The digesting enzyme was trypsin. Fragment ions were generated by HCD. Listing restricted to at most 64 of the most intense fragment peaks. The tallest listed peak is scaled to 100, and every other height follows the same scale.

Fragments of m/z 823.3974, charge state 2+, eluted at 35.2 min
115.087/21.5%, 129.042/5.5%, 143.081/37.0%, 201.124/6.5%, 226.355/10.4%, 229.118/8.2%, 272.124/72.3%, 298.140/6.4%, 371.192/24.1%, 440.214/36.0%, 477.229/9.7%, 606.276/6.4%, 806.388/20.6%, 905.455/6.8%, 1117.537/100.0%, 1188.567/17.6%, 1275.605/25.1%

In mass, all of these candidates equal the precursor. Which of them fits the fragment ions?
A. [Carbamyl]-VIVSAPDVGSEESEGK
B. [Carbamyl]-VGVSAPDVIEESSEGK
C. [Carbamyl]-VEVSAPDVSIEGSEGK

[Carbamyl]-VEVSAPDVSIEGSEGK, choice C.

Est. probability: 85%
Interpreted peaks:
115.087: a1
143.081: b1
201.124: internal SI
229.118: internal EV
272.124: b2
371.192: b3
440.214: b4-H2O
477.229: y5
606.276: y6
806.388: y8
905.455: y9
1117.537: y11
1188.567: y12
1275.605: y13